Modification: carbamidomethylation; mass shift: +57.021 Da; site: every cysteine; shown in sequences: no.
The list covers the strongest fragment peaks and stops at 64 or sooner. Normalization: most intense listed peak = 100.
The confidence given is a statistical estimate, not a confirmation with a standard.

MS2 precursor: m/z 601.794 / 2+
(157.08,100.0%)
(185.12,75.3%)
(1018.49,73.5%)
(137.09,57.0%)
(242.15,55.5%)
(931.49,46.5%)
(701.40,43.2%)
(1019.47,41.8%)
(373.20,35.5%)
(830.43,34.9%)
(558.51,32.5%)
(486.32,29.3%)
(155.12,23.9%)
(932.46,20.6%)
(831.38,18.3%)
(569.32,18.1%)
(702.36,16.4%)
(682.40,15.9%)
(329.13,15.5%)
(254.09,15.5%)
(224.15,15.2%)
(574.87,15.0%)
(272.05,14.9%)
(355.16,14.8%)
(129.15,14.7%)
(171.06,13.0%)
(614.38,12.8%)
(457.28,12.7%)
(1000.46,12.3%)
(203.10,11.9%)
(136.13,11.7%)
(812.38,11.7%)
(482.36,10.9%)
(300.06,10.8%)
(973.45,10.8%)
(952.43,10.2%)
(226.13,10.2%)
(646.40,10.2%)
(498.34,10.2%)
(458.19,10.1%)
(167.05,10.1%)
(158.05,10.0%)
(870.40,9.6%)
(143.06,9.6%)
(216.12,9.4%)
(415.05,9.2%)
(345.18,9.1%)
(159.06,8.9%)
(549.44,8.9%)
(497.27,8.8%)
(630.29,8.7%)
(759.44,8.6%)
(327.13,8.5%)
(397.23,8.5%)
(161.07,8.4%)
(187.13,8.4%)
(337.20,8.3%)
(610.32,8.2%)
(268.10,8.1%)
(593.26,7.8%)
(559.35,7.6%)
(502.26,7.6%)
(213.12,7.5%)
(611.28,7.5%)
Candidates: {"SPSTESQLMSK(+8)": "very strong"}
Monoisotopic mass: 1201.5740 Da; Matched intensity: 68%; Bond coverage: 9 of 10; Species: Homo sapiens; Precursor neutral mass: 1201.573 Da; Order taken from the database: L8-M9
Fragment matches:
mz,ion
155.12,y1
242.15,y2
486.32,y4
614.38,y5
701.40,y6
830.43,y7
931.49,y8
1018.49,y9
558.51,y10++
185.12,b2
272.05,b3
502.26,b5
137.09,y1-H2O
224.15,y2-H2O
1000.46,y9-H2O
167.05,b2-H2O
254.09,b3-H2O
157.08,a2
345.18,a4
355.16,b4-H2O or y3-H2O
373.20,y3 or b4
812.38,b8-H2O or y7-H2O
702.36,y6 13C
831.38,y7 13C
932.46,y8 13C
1019.47,y9 13C

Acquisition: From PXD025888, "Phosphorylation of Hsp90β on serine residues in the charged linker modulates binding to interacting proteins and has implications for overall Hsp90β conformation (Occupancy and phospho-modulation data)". The sample was prepared from Homo sapiens. The mass spectrometer was Orbitrap Fusion. Fragment m/z values are accurate only to about 0.5.